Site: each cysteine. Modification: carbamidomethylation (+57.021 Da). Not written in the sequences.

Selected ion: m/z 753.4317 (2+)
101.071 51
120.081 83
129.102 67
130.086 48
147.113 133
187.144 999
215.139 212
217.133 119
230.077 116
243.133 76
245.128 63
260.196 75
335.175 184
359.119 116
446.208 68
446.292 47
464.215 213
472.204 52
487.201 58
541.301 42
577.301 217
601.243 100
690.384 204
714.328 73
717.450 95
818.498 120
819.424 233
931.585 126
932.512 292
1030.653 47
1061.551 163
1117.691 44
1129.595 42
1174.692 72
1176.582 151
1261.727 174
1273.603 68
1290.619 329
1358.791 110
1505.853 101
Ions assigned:
1261.727  y13
147.113  y1
931.585  y9
818.498  y8
217.133  a2
1358.791  y14
1505.853  precursor
717.450  y7
120.081  imm. F
260.196  y2
1174.692  y12
129.102  y1-H2O
245.128  b2
130.086  y1-NH3
446.292  y4
1030.653  y10
1117.691  y11
1129.595  b12-H2O
541.301  int(PSGSVL)
Ranking:
- FPSGSVLTGTLSVLK, 99%
PTMs: none; Calculated monoisotopic mass: 1504.8501 Da; Intensity explained: 29%; Precursor neutral mass: 1504.849 Da; Order not shown by the fragments: G9-L11, S12-V13

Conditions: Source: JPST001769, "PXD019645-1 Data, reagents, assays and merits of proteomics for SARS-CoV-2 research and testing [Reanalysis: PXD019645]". The enzyme used for digestion was trypsin. Data were collected on Orbitrap Fusion Lumos.